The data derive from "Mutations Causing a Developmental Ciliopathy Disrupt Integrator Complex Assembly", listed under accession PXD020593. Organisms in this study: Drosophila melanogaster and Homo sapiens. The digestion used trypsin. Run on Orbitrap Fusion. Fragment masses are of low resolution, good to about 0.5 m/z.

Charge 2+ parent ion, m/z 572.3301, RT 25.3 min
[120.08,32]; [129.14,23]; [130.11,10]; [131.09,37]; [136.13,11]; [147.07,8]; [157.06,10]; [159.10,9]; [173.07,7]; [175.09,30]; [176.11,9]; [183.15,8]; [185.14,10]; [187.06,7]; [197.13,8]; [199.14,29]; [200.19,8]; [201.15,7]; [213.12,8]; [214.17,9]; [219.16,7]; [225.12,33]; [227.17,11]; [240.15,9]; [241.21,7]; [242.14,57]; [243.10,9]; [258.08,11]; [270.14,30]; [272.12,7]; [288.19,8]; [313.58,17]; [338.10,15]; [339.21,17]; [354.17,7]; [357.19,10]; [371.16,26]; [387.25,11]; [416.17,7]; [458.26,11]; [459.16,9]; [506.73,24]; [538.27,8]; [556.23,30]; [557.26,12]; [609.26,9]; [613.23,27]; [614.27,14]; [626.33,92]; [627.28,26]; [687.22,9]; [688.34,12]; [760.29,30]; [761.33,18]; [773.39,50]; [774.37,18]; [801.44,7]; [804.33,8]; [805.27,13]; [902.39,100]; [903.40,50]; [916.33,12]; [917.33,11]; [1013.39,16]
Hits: {"LQEFPLQLR": 0.99}
Modifications: none
Molecular formula: C53H86N14O14
Calculated mass: 1142.6448 Da
Mass error: +0.7 ppm
Share of listed intensity explained: 51%
Cleavages seen: 6 of 8
Source protein: GM01152p (Dmel\CG3040, Q9W3T9)
Location: 26-34
Neutral mass: 1142.646 Da
Order not shown by the fragments: L1-Q2, P5-L6
Peak annotations: 175.09 = y1 | 288.19 = y2 | 416.17 = y3 | 626.33 = y5 | 313.58 = y5²⁺ | 773.39 = y6 | 387.25 = y6²⁺ | 902.39 = y7 | 242.14 = b2 | 371.16 = b3 | 157.06 = y1-H2O | 270.14 = y2-H2O | 225.12 = b2-NH3 | 354.17 = b3-NH3 | 214.17 = a2 | 120.08 = F immonium | 627.28 = y5 13C | 774.37 = y6 13C | 903.40 = y7 13C